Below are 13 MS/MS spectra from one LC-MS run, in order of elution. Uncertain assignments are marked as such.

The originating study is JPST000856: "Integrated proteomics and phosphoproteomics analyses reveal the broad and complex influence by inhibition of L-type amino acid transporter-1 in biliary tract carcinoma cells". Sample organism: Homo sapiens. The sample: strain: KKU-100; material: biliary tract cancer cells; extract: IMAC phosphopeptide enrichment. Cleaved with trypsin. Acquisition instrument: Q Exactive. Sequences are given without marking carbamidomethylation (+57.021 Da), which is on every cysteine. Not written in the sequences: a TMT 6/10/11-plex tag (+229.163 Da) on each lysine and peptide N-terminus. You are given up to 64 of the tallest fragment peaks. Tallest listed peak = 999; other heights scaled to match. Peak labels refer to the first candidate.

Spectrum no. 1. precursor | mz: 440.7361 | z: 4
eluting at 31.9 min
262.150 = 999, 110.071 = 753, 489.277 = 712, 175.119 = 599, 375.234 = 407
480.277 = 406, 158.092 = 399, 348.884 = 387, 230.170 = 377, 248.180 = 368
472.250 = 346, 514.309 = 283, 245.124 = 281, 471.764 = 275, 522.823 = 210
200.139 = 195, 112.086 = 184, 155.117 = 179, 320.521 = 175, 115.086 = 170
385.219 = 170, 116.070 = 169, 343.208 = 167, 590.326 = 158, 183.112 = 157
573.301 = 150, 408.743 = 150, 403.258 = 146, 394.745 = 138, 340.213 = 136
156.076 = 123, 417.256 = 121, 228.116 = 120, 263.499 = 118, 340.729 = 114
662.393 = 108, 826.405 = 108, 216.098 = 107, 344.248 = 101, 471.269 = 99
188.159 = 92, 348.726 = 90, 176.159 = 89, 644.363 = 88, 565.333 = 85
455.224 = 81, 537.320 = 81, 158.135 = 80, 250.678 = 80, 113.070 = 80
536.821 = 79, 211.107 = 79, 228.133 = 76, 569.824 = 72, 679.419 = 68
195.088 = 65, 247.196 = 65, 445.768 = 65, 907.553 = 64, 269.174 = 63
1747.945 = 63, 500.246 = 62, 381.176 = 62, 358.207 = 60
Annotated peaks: [(262.15, "y2"), (110.07, "immonium H"), (489.28, "y4"), (175.12, "y1"), (375.23, "y3"), (480.28, "b7-H3PO4++"), (158.09, "y1-NH3"), (230.17, "intact tag"), (472.25, "y4-NH3"), (245.12, "y2-NH3"), (200.14, "int(NI-CO)"), (112.09, "immonium R-NH3"), (590.33, "y5"), (573.30, "y5-NH3"), (408.74, "b5-NH3++"), (340.21, "b4-NH3++"), (417.26, "b5++"), (216.10, "int(TN)"), (471.27, "y4-H2O"), (348.73, "b4++"), (644.36, "b10-H3PO4++"), (537.32, "b8-H3PO4++ isotope"), (536.82, "b8-H3PO4++"), (228.13, "int(NI)"), (679.42, "b4-NH3"), (195.09, "int(GH)"), (445.77, "b6++"), (358.21, "y3-NH3")]
Leading candidate: RRPGHGS(+79.97)LTNISR
ID confidence: 99%
Other possibilities: -
Precursor mass error: -3.0 ppm
Share of listed intensity explained: 60%
Cleavages seen: 8 of 12
Protein match: SLIT-ROBO Rho GTPase-activating protein 1 (SRGAP1, Q7Z6B7)

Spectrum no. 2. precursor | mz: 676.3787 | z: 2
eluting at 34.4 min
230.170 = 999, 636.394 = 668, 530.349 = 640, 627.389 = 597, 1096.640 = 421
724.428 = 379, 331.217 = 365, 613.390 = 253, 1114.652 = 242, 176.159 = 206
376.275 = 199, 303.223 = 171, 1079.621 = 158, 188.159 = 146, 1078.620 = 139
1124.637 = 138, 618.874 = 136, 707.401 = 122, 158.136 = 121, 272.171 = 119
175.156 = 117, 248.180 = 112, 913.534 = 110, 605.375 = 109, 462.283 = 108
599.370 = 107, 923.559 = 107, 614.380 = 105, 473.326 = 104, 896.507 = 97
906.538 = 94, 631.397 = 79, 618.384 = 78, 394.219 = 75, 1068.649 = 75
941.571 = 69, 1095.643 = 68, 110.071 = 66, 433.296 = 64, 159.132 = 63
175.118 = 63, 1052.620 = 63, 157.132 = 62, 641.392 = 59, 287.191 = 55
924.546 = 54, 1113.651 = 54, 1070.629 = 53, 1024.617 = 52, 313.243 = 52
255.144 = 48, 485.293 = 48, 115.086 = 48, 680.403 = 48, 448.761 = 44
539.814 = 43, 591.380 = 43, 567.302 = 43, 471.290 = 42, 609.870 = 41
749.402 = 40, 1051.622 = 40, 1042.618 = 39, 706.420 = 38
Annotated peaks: [(230.17, "intact tag"), (530.35, "y3"), (627.39, "precursor-H3PO4++"), (724.43, "b5-H3PO4"), (331.22, "b1"), (613.39, "y4-H3PO4"), (376.28, "y1"), (303.22, "a1"), (462.28, "y7-H3PO4++"), (923.56, "y7-H3PO4"), (433.30, "y2"), (641.39, "b4"), (485.29, "b3")]
Leading candidate: TPGRT(+79.97)PGK
ID confidence: 99%
Other possibilities: -
Precursor mass error: +0.1 ppm
Share of listed intensity explained: 43%
Cleavages seen: 6 of 7
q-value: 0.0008
Protein match: Cell division cycle protein 20 homolog (CDC20, Q12834)

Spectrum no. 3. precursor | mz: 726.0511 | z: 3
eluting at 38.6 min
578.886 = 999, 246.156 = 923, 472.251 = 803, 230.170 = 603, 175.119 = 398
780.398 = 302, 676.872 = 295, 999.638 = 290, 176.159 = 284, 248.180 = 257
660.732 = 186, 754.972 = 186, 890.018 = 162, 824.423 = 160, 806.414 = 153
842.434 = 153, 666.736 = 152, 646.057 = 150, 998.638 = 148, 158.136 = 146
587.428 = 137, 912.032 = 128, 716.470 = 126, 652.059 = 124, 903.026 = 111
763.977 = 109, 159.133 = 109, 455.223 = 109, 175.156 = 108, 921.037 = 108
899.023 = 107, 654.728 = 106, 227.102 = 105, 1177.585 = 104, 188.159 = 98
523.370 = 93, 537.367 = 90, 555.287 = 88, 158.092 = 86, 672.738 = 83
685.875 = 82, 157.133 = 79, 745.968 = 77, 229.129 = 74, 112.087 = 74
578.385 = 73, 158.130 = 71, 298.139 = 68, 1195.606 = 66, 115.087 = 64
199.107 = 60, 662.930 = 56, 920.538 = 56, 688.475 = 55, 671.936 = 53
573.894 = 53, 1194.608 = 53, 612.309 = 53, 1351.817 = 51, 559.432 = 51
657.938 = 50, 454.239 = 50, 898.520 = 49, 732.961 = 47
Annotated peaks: [(578.89, "b4-H3PO4++"), (246.16, "y2"), (472.25, "y4"), (230.17, "intact tag"), (175.12, "y1"), (824.42, "y8-H3PO4"), (587.43, "b1"), (716.47, "b2"), (455.22, "y4-NH3"), (227.10, "int(PE)"), (537.37, "b3++"), (555.29, "y5-H3PO4"), (158.09, "y1-NH3"), (229.13, "y2-NH3"), (112.09, "immonium R-NH3"), (298.14, "int(PEA)"), (199.11, "int(PE-CO)"), (662.93, "b6-H3PO4++"), (688.48, "a2"), (559.43, "a1"), (454.24, "y4-H2O")]
Leading candidate: KEKT(+79.97)PATT(+79.97)PEAR
ID confidence: 98%
Other possibilities: -
Precursor mass error: +0.2 ppm
Share of listed intensity explained: 49%
Cleavages seen: 6 of 11
Protein match: THO complex subunit 2 (THOC2, Q8NI27)

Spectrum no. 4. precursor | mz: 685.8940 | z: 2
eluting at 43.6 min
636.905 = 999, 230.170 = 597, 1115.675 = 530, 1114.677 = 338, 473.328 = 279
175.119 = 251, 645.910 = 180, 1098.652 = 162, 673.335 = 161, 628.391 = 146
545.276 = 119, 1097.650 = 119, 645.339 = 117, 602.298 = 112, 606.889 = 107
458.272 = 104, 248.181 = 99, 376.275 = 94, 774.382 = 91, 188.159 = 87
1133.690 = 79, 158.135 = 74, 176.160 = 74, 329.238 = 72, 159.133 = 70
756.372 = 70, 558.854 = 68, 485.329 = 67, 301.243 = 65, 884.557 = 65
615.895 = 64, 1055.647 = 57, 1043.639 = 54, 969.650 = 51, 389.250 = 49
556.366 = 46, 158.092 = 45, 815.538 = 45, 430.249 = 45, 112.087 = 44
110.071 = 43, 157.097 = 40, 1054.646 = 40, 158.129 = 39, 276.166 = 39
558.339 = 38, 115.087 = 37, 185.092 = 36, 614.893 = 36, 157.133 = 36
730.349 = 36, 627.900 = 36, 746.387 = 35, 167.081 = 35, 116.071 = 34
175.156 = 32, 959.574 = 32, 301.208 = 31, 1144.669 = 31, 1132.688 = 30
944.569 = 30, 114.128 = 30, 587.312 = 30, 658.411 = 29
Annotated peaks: [(636.91, "precursor-H3PO4++"), (230.17, "intact tag"), (175.12, "y1"), (458.27, "y4-H3PO4"), (329.24, "b1"), (301.24, "a1"), (884.56, "b4-H3PO4"), (389.25, "y3"), (158.09, "y1-NH3"), (815.54, "b3"), (112.09, "immonium R-NH3"), (276.17, "y2"), (944.57, "y6-H3PO4"), (587.31, "y5-H3PO4")]
Leading candidate: VKES(+79.97)ITR
ID confidence: 95%
Other possibilities: -
Precursor mass error: -0.1 ppm
Share of listed intensity explained: 36%
Cleavages seen: 5 of 6

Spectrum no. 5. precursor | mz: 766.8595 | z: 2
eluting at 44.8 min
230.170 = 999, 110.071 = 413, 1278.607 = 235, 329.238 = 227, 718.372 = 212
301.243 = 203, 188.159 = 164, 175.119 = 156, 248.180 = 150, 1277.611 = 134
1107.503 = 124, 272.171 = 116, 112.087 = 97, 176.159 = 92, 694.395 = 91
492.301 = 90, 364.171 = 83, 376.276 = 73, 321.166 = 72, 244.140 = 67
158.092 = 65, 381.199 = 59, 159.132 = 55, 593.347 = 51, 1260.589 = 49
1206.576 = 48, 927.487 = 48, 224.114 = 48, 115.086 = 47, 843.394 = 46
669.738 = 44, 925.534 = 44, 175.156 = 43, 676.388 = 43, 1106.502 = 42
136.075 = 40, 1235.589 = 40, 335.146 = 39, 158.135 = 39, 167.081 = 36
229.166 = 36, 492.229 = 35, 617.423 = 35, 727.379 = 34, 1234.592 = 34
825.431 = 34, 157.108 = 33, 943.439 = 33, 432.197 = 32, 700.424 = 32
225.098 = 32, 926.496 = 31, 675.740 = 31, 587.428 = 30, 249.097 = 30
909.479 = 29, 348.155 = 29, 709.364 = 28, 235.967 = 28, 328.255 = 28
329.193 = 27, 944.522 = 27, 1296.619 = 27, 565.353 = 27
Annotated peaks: [(230.17, "intact tag"), (110.07, "immonium H"), (329.24, "b1"), (301.24, "a1"), (175.12, "y1"), (112.09, "immonium R-NH3"), (694.40, "b4"), (492.30, "b2"), (244.14, "y2-H3PO4"), (158.09, "y1-NH3"), (381.20, "y3-H3PO4"), (593.35, "b3"), (676.39, "b4-H2O"), (1106.50, "y9-H3PO4"), (136.08, "immonium Y"), (825.43, "b5"), (157.11, "y1-H2O"), (943.44, "y8-H3PO4"), (565.35, "a3")]
Leading candidate: VYTTMTQHS(+79.97)R
ID confidence: 99%
Other possibilities: -
Precursor mass error: -0.8 ppm
Share of listed intensity explained: 51%
Cleavages seen: 6 of 9
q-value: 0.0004
Protein match: Protein AHNAK2 (AHNAK2, Q8IVF2)

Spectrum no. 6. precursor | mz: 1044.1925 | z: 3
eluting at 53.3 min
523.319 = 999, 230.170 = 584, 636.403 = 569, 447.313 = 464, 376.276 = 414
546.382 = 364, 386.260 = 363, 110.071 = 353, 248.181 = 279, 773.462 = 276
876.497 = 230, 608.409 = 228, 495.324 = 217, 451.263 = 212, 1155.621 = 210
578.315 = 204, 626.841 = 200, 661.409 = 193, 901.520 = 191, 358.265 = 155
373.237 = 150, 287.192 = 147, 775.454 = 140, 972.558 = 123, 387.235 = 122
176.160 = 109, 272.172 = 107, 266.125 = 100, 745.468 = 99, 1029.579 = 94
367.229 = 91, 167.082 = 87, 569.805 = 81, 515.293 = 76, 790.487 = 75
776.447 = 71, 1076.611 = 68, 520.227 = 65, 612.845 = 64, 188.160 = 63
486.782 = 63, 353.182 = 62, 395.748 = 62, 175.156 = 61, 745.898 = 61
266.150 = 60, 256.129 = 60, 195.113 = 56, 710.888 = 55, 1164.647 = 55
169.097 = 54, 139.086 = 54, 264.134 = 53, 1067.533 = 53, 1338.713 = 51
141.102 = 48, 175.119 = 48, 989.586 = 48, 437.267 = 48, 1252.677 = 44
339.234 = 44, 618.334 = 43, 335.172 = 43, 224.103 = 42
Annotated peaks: [(523.32, "b3"), (230.17, "intact tag"), (636.40, "b4"), (447.31, "y2"), (376.28, "y1"), (546.38, "y3"), (386.26, "b2"), (110.07, "immonium H"), (773.46, "b5"), (876.50, "y6"), (608.41, "a4"), (495.32, "a3"), (451.26, "b6++"), (1155.62, "b10-H3PO4"), (578.32, "b10-H3PO4++"), (626.84, "b11-H3PO4++"), (661.41, "y4"), (901.52, "b6"), (358.27, "a2"), (287.19, "b1"), (775.45, "y5"), (972.56, "b7"), (387.24, "b5++"), (266.13, "int(HQ)"), (745.47, "a5"), (1029.58, "b8"), (515.29, "b8++"), (1076.61, "y8"), (486.78, "b7++"), (353.18, "int(PPAS)"), (266.15, "int(PPA)"), (256.13, "int(PAS)"), (195.11, "int(PP)"), (710.89, "b13-H3PO4++"), (169.10, "int(PA)"), (141.10, "int(PA-CO)"), (989.59, "y7"), (1252.68, "b11-H3PO4")]
Leading candidate: GVHIHQAGGS(+79.97)PPASSTSSSSLTNDVAK
ID confidence: 99%
Other possibilities: -
Precursor mass error: +1.9 ppm
Share of listed intensity explained: 80%
Cleavages seen: 16 of 26
Protein match: Regulatory-associated protein of mTOR (RPTOR, Q8N122)

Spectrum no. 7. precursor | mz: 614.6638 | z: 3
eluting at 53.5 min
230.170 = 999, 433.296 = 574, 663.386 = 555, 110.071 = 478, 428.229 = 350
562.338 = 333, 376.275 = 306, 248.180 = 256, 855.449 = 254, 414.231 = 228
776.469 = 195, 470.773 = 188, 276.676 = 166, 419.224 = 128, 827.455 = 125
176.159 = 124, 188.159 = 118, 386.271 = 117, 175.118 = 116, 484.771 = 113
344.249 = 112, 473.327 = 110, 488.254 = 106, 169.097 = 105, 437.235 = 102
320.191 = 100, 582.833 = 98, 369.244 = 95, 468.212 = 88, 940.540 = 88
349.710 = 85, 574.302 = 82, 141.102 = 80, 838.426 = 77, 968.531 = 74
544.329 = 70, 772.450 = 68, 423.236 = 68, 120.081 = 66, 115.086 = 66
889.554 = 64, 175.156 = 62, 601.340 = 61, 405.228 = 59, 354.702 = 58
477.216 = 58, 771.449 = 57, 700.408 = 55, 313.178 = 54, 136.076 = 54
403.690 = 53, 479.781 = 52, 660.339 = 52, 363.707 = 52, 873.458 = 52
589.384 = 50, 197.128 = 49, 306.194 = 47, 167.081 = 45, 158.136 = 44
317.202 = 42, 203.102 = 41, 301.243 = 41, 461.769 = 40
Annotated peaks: [(230.17, "intact tag"), (433.30, "y2"), (663.39, "y4"), (428.23, "b6-H3PO4++"), (562.34, "y3"), (376.28, "y1"), (855.45, "b6-H3PO4"), (776.47, "y5"), (276.68, "b3-H3PO4++"), (386.27, "b1"), (484.77, "b7-H3PO4++"), (320.19, "b4-H3PO4++"), (468.21, "b6-H2O++"), (968.53, "b7-H3PO4"), (544.33, "y3-H2O"), (889.55, "y6"), (477.22, "b6++"), (403.69, "b5-H2O++"), (363.71, "b5-H3PO4++")]
Leading candidate: RPS(+79.97)SSEIITEGK
ID confidence: 95%
Other possibilities: -
Precursor mass error: -0.3 ppm
Share of listed intensity explained: 52%
Cleavages seen: 7 of 11
Protein match: Sentrin-specific protease 7 (SENP7, Q9BQF6)

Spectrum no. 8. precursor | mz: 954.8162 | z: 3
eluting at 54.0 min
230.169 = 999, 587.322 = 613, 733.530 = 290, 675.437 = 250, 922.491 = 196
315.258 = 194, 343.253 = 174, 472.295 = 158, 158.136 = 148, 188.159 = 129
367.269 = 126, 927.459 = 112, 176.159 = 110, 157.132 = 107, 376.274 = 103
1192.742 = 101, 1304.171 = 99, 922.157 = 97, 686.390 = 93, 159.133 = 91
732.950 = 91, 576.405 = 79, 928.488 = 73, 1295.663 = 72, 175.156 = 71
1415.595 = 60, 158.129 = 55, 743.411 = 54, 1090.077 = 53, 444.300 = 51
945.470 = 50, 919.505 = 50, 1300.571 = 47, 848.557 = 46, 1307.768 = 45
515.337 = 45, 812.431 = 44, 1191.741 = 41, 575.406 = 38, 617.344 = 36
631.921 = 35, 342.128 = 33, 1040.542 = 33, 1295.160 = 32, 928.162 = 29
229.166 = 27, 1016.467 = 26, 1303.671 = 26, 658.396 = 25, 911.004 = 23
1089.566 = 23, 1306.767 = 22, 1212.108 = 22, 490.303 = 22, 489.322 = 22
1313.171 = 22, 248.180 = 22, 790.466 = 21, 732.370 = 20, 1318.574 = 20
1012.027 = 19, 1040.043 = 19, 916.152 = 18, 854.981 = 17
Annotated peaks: [(230.17, "intact tag"), (587.32, "b3"), (733.53, "y2"), (675.44, "y6++"), (922.49, "precursor-H3PO4+++ isotope"), (315.26, "a1"), (343.25, "b1"), (472.30, "b2"), (367.27, "y2++"), (927.46, "b7-H3PO4"), (376.27, "y1"), (922.16, "precursor-H3PO4+++"), (686.39, "b4"), (732.95, "y7++"), (1415.60, "b11-H3PO4"), (743.41, "b5"), (1090.08, "y14-H3PO4++ isotope"), (444.30, "a2"), (919.51, "y10++"), (1300.57, "b10-H3PO4"), (848.56, "y3"), (812.43, "b6-H3PO4"), (617.34, "int(DSGK)"), (631.92, "y5++"), (1040.54, "y13-H3PO4++ isotope"), (1016.47, "b15-H3PO4++"), (658.40, "a4"), (1089.57, "y14-H3PO4++"), (790.47, "y8++"), (1040.04, "y13-H3PO4++"), (854.98, "y9++")]
Leading candidate: IEDVGS(+79.97)DEEDDSGKDKK
ID confidence: 99%
Other possibilities: -
Precursor mass error: -3.0 ppm
Share of listed intensity explained: 70%
Cleavages seen: 14 of 16

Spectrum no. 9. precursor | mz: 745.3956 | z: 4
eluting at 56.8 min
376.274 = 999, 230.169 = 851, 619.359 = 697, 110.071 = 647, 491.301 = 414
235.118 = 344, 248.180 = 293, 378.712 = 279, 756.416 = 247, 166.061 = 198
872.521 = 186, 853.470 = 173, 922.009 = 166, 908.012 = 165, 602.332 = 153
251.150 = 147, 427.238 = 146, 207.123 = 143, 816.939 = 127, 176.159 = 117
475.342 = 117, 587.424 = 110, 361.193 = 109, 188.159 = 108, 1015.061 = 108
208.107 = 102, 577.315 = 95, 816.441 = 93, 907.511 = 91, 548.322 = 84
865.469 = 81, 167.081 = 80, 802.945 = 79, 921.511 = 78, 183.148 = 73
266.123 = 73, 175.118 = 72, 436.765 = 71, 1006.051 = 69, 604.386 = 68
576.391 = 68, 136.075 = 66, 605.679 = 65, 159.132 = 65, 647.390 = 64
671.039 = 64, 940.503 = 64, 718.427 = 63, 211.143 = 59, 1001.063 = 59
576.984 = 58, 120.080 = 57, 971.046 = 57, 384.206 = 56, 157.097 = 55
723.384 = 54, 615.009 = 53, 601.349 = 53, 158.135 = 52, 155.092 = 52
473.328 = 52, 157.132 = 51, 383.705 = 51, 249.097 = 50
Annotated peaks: [(376.27, "y1"), (230.17, "intact tag"), (619.36, "y3"), (110.07, "immonium H"), (491.30, "y2"), (235.12, "int(PH)"), (378.71, "y4++"), (756.42, "y4"), (872.52, "b4-H3PO4"), (853.47, "y5"), (922.01, "b12-H3PO4++ isotope"), (602.33, "y3-NH3"), (427.24, "y5++"), (207.12, "int(PH-CO)"), (816.94, "b10-H3PO4++ isotope"), (587.42, "b1"), (816.44, "b10-H3PO4++"), (921.51, "b12-H3PO4++"), (183.15, "int(PL-CO)"), (266.12, "int(HQ)"), (436.77, "b4-H3PO4++"), (940.50, "y6"), (211.14, "int(PL)"), (120.08, "immonium F"), (971.05, "b13-H3PO4++"), (601.35, "y3-H2O")]
Leading candidate: KSES(+79.97)PFRETEPLVSPHQDK
ID confidence: 80%
Other possibilities: KS(+79.97)ESPFRETEPLVSPHQDK [15%]
Protein match: Histone-lysine N-methyltransferase SETD2 (SETD2, Q9BYW2)

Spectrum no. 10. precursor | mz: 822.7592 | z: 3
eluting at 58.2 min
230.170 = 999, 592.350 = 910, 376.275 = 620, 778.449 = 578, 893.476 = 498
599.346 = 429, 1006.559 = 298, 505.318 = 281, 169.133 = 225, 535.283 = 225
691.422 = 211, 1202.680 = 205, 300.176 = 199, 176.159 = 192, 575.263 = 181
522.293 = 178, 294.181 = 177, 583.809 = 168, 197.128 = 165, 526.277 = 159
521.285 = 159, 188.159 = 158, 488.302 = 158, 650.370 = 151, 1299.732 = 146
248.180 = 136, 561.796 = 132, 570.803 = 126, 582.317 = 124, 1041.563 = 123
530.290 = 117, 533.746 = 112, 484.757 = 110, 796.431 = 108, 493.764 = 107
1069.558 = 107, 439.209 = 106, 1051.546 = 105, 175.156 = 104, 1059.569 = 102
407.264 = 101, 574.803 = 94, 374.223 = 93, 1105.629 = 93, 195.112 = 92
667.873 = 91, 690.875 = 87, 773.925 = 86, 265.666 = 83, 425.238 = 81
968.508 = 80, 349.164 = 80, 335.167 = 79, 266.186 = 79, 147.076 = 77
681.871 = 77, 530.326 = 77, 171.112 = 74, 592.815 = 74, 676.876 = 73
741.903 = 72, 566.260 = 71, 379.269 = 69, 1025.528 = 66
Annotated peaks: [(230.17, "intact tag"), (592.35, "y3"), (376.28, "y1"), (778.45, "y5"), (893.48, "y6"), (599.35, "b4-H3PO4"), (1006.56, "y7"), (505.32, "y2"), (169.13, "int(PV-CO)"), (535.28, "b9-H3PO4++"), (691.42, "y4"), (1202.68, "y9"), (300.18, "b4-H3PO4++"), (575.26, "b9-H2O++"), (522.29, "int(PPVID)"), (294.18, "int(PPV)"), (583.81, "b10-H3PO4++"), (197.13, "int(PV)"), (650.37, "y10++"), (1299.73, "y10"), (533.75, "b8++"), (484.76, "b8-H3PO4++"), (1069.56, "b9-H3PO4"), (439.21, "b6-H2O++"), (407.26, "int(PPVI)"), (374.22, "b2"), (1105.63, "y8"), (195.11, "int(PP)"), (265.67, "b3++"), (425.24, "int(PVID)"), (968.51, "b8-H3PO4"), (349.16, "b4++"), (681.87, "b12-H3PO4++"), (530.33, "b3")]
Leading candidate: SGRS(+79.97)PTGNTPPVIDSVSEK
ID confidence: 99%
Other possibilities: -
Precursor mass error: -0.4 ppm
Share of listed intensity explained: 72%
Cleavages seen: 14 of 18
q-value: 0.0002
Protein match: Adenomatous polyposis coli protein (APC, P25054)

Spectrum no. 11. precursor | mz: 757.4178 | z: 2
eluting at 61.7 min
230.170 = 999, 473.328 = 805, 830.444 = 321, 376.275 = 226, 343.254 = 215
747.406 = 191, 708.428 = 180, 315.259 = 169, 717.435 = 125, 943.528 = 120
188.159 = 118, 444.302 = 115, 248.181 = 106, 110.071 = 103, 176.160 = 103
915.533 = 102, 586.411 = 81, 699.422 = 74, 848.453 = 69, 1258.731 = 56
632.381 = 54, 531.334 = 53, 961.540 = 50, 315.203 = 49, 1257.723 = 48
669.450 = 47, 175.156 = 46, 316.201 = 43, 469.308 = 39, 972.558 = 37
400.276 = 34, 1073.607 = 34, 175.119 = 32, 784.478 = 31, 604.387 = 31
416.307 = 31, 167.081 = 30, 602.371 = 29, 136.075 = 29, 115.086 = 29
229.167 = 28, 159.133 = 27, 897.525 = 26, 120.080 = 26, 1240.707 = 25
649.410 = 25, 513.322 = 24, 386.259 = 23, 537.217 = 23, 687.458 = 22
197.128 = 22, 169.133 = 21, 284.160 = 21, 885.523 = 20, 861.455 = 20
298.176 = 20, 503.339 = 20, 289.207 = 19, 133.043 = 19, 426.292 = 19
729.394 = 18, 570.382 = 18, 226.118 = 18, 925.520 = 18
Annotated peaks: [(230.17, "intact tag"), (473.33, "y2"), (830.44, "b6-H3PO4"), (376.28, "y1"), (343.25, "b1"), (747.41, "b5"), (708.43, "precursor-H3PO4++"), (315.26, "a1"), (943.53, "b7-H3PO4"), (444.30, "b2"), (586.41, "y3"), (632.38, "b4"), (531.33, "b3"), (669.45, "y4-H3PO4"), (972.56, "y7-H3PO4"), (1073.61, "y8-H3PO4"), (784.48, "y5-H3PO4"), (604.39, "a4"), (416.31, "a2"), (513.32, "b3-H2O"), (885.52, "y6-H3PO4"), (503.34, "a3"), (426.29, "b2-H2O"), (729.39, "b5-H2O")]
Leading candidate: LTSTDT(+79.97)IPK
ID confidence: 99%
Other possibilities: -
Precursor mass error: +0.3 ppm
Share of listed intensity explained: 69%
Cleavages seen: 8 of 8
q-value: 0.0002
Protein match: Protein 4.1 (EPB41, P11171)

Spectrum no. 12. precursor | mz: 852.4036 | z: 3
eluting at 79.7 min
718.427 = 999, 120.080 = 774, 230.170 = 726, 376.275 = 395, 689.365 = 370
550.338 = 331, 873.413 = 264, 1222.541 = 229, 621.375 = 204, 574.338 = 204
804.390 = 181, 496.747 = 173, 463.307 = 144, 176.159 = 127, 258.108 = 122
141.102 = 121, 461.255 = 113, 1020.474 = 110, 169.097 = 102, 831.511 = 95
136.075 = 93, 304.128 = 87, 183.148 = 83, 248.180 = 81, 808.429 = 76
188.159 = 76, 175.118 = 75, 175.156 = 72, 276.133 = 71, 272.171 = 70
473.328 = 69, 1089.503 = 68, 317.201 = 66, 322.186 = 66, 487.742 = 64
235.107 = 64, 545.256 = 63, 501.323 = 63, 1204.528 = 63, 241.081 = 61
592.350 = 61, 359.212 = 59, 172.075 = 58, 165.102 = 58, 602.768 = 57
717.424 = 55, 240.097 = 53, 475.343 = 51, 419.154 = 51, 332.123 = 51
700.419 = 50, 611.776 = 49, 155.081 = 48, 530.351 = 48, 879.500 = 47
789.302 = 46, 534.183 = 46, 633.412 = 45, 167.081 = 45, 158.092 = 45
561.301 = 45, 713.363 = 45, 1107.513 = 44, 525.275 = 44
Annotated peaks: [(718.43, "y5"), (120.08, "immonium F"), (230.17, "intact tag"), (376.28, "y1"), (689.37, "b5"), (550.34, "y3"), (873.41, "b7-H3PO4"), (1222.54, "b10-H3PO4"), (621.38, "y4"), (574.34, "b4"), (804.39, "b6"), (463.31, "y2"), (258.11, "int(QE)"), (141.10, "int(PA-CO)"), (461.26, "b3"), (1020.47, "b8-H3PO4"), (169.10, "int(PA)"), (831.51, "y6"), (276.13, "int(FQ)"), (317.20, "b1"), (235.11, "int(FS)"), (240.10, "int(QE-H2O)"), (700.42, "y5-H2O"), (1107.51, "b9-H3PO4")]
Leading candidate: SGSLDDS(+79.97)FSDFQELPASSK
ID confidence: 85%
Other possibilities: SGSLDDSFS(+79.97)DFQELPASSK [15%]
Precursor mass error: +0.3 ppm
Share of listed intensity explained: 69%
Cleavages seen: 11 of 18
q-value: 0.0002
Protein match: Synergin gamma (SYNRG, Q9UMZ2)

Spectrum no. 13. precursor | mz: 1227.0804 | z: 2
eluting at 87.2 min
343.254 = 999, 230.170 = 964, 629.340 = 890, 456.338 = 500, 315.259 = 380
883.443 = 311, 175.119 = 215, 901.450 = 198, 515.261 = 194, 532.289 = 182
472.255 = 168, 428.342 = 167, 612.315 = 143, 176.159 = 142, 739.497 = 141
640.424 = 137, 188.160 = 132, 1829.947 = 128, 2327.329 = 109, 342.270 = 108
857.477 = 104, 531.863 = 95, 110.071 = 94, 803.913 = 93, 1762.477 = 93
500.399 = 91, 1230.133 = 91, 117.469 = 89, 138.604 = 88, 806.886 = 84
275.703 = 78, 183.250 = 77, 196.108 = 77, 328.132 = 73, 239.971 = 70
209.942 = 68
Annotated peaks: [(343.25, "b1"), (230.17, "intact tag"), (629.34, "y5"), (456.34, "b2"), (315.26, "a1"), (883.44, "y9-H3PO4"), (175.12, "y1"), (515.26, "y4-NH3"), (532.29, "y4"), (428.34, "a2"), (612.32, "y5-NH3"), (739.50, "b5"), (640.42, "b4")]
Leading candidate: LLPSVWSESEDGAGS(+79.97)PPPYR
ID confidence: 45%
Other possibilities: LLPSVWS(+79.97)ESEDGAGSPPPYR [25%]; LLPSVWSES(+79.97)EDGAGSPPPYR [15%]
Protein match: Methyl-CpG-binding domain protein 1 (MBD1, Q9UIS9)